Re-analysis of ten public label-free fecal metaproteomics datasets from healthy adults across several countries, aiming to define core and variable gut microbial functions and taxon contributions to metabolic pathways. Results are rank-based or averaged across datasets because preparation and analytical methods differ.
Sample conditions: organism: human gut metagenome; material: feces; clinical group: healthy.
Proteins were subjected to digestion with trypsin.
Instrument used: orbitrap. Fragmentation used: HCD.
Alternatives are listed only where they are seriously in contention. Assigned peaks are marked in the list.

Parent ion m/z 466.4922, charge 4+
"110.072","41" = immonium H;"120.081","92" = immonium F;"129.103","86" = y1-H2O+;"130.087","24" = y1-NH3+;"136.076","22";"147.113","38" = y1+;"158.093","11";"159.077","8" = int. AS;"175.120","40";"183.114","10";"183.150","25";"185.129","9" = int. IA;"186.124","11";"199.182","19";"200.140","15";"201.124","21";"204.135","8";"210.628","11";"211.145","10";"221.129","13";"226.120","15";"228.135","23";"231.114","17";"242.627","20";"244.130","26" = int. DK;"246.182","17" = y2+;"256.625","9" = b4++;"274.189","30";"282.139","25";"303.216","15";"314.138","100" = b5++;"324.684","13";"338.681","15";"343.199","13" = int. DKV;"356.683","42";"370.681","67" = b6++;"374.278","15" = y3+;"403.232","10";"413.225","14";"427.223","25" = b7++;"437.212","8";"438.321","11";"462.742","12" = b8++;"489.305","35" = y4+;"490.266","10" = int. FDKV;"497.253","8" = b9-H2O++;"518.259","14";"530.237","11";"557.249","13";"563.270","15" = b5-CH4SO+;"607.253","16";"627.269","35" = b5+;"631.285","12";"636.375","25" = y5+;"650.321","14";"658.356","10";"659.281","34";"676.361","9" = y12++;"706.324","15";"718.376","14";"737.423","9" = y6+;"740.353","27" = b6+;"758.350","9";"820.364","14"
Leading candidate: RAM(ox)HDIIASDTFDKVK, probability 99%
Modified residues: oxidation on M3 | Neutral mass: 1861.940 Da | Stretches of unproven order: R1-H4, S9-D10